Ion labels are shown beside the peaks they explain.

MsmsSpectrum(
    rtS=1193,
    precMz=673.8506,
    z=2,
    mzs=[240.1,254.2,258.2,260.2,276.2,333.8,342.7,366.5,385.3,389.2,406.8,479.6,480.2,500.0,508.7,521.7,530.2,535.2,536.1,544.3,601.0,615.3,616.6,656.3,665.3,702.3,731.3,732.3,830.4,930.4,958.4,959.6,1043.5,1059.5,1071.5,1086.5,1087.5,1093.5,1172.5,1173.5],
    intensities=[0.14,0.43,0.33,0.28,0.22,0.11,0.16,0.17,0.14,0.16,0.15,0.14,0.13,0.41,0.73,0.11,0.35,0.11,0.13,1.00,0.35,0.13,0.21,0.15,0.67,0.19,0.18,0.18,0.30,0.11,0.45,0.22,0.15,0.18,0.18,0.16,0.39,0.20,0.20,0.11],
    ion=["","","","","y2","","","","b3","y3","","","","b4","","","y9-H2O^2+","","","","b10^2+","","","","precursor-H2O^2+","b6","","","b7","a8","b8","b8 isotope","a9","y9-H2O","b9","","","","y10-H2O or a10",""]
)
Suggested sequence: RLDDTTQQIEK, probability 99%
Modifications: none; Elemental formula: C55H95N17O22; Mass error: +2.1 ppm; Share of listed intensity explained: 42%; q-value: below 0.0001; Protein: Replication initiation control protein YabA (yabA, P37542); Residues: 51-61; Organism: Bacillus subtilis; Observed mass: 1345.687 Da; Order taken from the database: R1-D3

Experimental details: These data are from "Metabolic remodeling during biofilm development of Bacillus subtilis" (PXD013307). Taxon: Bacillus subtilis subsp. subtilis NCIB 3610 = ATCC 6051 = DSM 10. Sample conditions: strain: NCIB 3610; material: pellicle biofilm cells; time: 32 h. Proteins were cut into peptides with trypsin. Frag. method: HCD. Expect fragment mass errors of up to 0.5 m/z.